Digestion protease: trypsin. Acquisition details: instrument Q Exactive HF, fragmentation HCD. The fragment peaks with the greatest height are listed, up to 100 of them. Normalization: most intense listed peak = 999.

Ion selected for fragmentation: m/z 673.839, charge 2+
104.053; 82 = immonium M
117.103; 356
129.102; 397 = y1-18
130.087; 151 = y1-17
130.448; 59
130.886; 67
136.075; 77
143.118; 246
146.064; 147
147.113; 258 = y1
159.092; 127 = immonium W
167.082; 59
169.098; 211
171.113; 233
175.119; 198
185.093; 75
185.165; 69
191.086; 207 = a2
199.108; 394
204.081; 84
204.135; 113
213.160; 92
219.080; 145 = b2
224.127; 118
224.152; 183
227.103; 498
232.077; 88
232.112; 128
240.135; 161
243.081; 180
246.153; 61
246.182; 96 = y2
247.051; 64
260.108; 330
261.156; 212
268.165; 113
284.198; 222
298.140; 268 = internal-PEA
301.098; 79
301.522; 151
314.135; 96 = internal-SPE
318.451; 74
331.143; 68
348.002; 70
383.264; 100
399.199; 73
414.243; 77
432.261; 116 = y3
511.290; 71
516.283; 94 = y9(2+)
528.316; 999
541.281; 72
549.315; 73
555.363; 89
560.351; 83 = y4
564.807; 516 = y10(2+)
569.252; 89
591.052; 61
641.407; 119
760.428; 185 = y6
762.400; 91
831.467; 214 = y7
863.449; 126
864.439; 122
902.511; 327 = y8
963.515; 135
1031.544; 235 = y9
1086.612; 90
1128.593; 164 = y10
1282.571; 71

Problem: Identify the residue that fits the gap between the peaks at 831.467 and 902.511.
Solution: The distance between the peaks is 71.044, which fits the residue mass of alanine (A), 71.037.

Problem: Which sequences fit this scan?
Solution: {"MSPEAAAEKWVK": "90%"}